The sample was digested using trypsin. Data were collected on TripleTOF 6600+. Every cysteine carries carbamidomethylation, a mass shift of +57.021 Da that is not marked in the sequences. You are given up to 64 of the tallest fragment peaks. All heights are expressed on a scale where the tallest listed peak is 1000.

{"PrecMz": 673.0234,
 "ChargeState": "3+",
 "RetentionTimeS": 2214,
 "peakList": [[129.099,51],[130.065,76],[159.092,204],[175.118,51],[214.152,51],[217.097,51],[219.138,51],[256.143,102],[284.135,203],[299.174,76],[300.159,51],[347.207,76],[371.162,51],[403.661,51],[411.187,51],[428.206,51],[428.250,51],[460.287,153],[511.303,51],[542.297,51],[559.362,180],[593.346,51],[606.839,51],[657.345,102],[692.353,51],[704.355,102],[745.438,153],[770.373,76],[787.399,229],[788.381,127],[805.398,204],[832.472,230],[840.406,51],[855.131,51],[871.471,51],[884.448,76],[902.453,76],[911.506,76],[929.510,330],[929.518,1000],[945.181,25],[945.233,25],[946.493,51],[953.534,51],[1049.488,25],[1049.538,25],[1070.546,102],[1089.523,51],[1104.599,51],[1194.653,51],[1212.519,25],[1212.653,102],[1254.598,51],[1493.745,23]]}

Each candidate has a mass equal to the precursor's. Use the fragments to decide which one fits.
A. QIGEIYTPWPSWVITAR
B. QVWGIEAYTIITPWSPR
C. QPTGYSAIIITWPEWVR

(A)
b and y ions with a match: 15 for A, 1 for B and 1 for C.

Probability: 99%
Peak assignments:
175.12 → y1
347.21 → y3
460.29 → y4
559.36 → y5
745.44 → y6
832.47 → y7
929.52 → y8
1212.65 → y10
606.84 → y10++
657.35 → y11++
299.17 → b3
428.21 → b4
704.36 → b6
805.40 → b7
902.45 → b8
911.51 → y8-H2O
1194.65 → y10-H2O
411.19 → b4-NH3
787.40 → b7-H2O
788.38 → b7-NH3
884.45 → b8-H2O
1070.55 → b9-H2O
1254.60 → b11-H2O
214.15 → a2
159.09 → immonium W